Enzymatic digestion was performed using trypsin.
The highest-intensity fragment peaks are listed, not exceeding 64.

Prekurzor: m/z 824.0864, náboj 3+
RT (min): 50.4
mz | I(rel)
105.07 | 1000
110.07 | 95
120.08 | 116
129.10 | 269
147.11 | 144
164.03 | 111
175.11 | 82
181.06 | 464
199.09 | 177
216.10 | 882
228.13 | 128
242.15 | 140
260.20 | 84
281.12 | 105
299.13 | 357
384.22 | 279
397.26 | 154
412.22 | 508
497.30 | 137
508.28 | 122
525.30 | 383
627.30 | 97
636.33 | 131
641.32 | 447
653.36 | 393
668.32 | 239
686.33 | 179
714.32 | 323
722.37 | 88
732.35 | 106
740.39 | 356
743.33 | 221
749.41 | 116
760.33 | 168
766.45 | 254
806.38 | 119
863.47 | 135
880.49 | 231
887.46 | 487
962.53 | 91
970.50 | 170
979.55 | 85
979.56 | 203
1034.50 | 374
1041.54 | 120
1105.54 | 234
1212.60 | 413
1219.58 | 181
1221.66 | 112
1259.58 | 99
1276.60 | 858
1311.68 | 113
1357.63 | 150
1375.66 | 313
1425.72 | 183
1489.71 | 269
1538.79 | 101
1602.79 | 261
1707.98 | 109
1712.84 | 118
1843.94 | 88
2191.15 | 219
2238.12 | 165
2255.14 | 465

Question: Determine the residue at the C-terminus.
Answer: K = lysine.

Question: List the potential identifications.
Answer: SQPSNLLQLNVGNAM(+15.99)FVDEHLK
ID confidence: confident, 99%

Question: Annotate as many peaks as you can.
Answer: 110.07 [imm. H], 120.08 [imm. F], 216.10 [b2+], 228.13 [int(NL)], 242.15 [int(LQ)], 260.20 [y2+], 281.12 [int(PSN-H2O)], 299.13 [int(PSN)], 397.26 [y3+], 412.22 [int(PSNL)], 508.28 [y4-H2O+], 525.30 [int(PSNLL)], 627.30 [b6+], 641.32 [y5+], 653.36 [int(PSNLLQ)], 722.37 [b7-H2O+], 740.39 [b7+], 887.46 [y7+], 970.50 [y17-NH3++], 1034.50 [y8+], 1041.54 [y9-CH4SO+], 1105.54 [y9+], 1212.60 [y11-CH4SO+], 1219.58 [y10+], 1259.58 [y11-NH3+], 1276.60 [y11+], 1375.66 [y12+], 1425.72 [y13-CH4SO+], 1489.71 [y13+], 1538.79 [y14-CH4SO+], 1602.79 [y14+], 1712.84 [b16-H2O+], 1843.94 [y16+], 2191.15 [y20-CH4SO+], 2238.12 [y20-NH3+], 2255.14 [y20+]

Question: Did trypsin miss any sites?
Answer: No site was missed.